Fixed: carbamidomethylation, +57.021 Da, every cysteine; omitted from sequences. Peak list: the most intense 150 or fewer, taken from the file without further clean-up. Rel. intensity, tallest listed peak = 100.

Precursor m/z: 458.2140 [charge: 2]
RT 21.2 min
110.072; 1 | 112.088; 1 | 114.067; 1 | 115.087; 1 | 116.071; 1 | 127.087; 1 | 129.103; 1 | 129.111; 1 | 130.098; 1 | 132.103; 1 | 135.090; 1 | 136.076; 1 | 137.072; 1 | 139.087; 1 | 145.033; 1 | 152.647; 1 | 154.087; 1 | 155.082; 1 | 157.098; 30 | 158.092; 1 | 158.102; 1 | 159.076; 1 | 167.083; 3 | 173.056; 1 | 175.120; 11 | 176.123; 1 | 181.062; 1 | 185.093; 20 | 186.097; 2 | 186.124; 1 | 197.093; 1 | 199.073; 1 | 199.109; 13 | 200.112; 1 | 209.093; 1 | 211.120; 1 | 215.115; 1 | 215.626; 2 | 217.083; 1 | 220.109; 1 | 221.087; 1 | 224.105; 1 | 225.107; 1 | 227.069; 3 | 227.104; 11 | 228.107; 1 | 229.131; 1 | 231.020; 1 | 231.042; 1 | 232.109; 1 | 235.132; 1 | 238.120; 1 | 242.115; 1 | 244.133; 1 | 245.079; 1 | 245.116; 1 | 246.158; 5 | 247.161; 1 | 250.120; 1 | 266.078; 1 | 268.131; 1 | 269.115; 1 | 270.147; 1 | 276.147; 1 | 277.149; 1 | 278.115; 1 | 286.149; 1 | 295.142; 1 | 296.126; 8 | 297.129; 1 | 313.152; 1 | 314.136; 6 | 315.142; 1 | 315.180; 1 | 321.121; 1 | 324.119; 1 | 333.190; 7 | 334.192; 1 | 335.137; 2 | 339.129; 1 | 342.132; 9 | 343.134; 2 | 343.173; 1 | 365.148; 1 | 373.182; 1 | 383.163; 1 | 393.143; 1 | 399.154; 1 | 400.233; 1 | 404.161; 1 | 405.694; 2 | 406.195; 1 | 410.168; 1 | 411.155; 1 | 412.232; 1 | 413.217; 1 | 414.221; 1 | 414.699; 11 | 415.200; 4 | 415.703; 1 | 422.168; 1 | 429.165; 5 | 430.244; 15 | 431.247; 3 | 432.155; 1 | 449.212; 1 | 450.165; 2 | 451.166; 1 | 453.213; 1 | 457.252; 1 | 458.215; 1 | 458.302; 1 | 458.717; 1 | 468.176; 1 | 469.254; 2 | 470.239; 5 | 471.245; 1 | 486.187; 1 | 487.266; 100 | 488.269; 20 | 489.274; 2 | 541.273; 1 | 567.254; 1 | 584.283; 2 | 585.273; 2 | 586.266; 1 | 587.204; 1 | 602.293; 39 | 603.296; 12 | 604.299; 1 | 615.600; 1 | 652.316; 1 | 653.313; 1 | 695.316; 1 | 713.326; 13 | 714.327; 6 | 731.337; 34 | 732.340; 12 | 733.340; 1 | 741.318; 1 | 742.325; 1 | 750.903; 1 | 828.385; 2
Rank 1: SPEDGPSAR (99%)
Mods: none; Chemical formula: C36H58N12O16; Monoisotopic mass: 914.4094 Da; Cleavages seen: 8 of 8; From protein: Arf-GAP with SH3 domain, ANK repeat and PH domain-containing protein 3 (ASAP3, Q8TDY4); Residues: 862-870; Protein's organism: Homo sapiens; Order not fixed by the main ion series: none
Annotation:
Imm-R-17	112.088
GP-28 internal	127.087
GP internal	155.082
a2	157.098
y1-17	158.092
a2 isotope	158.102
SA internal	159.076
b2-18	167.083
DG internal	173.056
y1	175.120
y1 isotope	176.123
b2	185.093
b2 isotope	186.097
PE-28 internal	199.109
PE-28 internal isotope	200.112
PE-18 internal	209.093
y4^2	215.626
ED-28 internal	217.083
GPS-18 internal	224.105
GPS-18 internal isotope	225.107
ED-18 internal	227.069
PE internal	227.104
PE internal isotope	228.107
y2-17	229.131
y5-18^2	235.132
GPS internal	242.115
y5^2	244.133
ED internal	245.079
y2	246.158
y2 isotope	247.161
b3-18	296.126
b3-18 isotope	297.129
GPSA internal	313.152
b3	314.136
b3 isotope	315.142
y3-18	315.180
PED-18 internal	324.119
y3	333.190
y3 isotope	334.192
PED internal	342.132
PED internal isotope	343.134
PEDG internal	399.154
y8-18^2	405.694
y8-18^2 isotope	406.195
b4-18	411.155
y4-18	412.232
y4-17	413.217
y4-17 isotope	414.221
y8^2	414.699
y8^2 isotope	415.200
y8^2 2nd isotope	415.703
b4	429.165
y4	430.244
y4 isotope	431.247
prec-18^2	449.212
prec^2	458.215
prec^2 isotope	458.717
b5-18	468.176
y5-18	469.254
y5-17	470.239
y5-17 isotope	471.245
b5	486.187
y5	487.266
y5 isotope	488.269
y5 2nd isotope	489.274
y6-18	584.283
y6-17	585.273
y6	602.293
y6 isotope	603.296
y6 2nd isotope	604.299
y7-18	713.326
y7-18 isotope	714.327
y7	731.337
y7 isotope	732.340
y7 2nd isotope	733.340
y8	828.385

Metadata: In terms of species, the sample is from Homo sapiens. The protein sample was treated with trypsin for digestion. Fragmentation: HCD.